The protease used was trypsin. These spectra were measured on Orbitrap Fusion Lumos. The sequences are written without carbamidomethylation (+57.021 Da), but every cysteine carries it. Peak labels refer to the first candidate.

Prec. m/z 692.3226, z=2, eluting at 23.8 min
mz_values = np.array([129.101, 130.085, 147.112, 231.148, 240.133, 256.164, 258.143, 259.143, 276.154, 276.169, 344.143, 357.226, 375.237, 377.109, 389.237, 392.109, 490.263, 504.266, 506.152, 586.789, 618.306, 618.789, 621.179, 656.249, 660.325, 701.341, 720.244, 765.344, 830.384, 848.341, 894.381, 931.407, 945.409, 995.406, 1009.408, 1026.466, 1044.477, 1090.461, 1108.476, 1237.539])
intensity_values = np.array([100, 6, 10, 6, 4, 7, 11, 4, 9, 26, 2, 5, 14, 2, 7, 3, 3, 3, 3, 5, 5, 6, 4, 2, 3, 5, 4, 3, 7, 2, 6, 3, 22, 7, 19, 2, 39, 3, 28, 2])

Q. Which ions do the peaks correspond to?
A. 147.112 = y1, 276.154 = y2, 389.237 = y3, 504.266 = y4, 618.306 = y5, 765.344 = y6, 894.381 = y7, 1009.408 = y8, 1108.476 = y9, 618.789 = y10^2, 276.169 = b2, 375.237 = b3, 490.263 = b4, 995.406 = b8, 1237.539 = b10, 129.101 = y1-H2O, 130.085 = y1-NH3, 258.143 = y2-H2O, 701.341 = y6-CH4SO, 830.384 = y7-CH4SO, 945.409 = y8-CH4SO, 1044.477 = y9-CH4SO, 1090.461 = y9-H2O, 586.789 = y10-CH4SO^2, 259.143 = b2-NH3, 357.226 = b3-H2O, 931.407 = b8-CH4SO, 660.325 = prec-CH4SO^2, 344.143 = internal VDE, 377.109 = internal M[Oxidation]ND, 392.109 = internal DEM[Oxidation], 506.152 = internal DEM[Oxidation]N

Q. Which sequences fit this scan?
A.
#1 FKVDEM[Oxidation]NDIEK, probability 0.99

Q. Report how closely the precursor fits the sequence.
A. Computed m/z 692.3267, giving -5.9 ppm error.

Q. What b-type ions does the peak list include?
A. b2, b3, b4, b8 and b10.